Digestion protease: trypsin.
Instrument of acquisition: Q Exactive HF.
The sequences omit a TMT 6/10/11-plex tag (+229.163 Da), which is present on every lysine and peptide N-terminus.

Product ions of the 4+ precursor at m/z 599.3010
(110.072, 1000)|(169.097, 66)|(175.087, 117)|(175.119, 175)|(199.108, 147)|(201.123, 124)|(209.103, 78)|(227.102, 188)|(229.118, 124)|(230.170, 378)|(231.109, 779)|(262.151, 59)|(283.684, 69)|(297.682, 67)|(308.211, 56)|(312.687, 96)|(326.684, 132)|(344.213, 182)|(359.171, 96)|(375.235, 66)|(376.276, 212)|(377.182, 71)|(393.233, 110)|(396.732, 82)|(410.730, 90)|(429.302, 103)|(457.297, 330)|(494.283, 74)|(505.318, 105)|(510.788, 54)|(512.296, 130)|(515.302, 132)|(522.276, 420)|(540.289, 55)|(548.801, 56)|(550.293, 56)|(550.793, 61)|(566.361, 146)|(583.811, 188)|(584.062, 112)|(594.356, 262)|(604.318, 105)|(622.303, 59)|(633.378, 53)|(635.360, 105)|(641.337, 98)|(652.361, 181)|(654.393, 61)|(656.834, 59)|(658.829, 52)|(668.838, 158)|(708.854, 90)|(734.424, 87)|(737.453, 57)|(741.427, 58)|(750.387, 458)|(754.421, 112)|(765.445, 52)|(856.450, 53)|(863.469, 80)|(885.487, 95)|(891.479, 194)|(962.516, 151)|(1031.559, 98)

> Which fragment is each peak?
110.072 imm H | 175.119 y1 | 230.170 tag ion | 262.151 y2 | 375.235 y3 | 393.233 b1 | 494.283 a2 | 512.296 y4 | 522.276 b2 | 550.293 y9^2+ | 550.793 y9^2+ 13C | 635.360 b3 | 641.337 y5 | 708.854 y12^2+ | 750.387 b4 | 754.421 y6 | 863.469 b5 | 891.479 y7 | 962.516 y8

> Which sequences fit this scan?
YEIDLDTSEHAHLEHISR
Posterior probability: 0.99

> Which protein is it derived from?
ATP-dependent 6-phosphofructokinase, muscle type (PFKM, Q867C9), residues 755 to 772.

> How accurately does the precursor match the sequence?
Computed m/z 599.3026, giving -2.7 ppm error.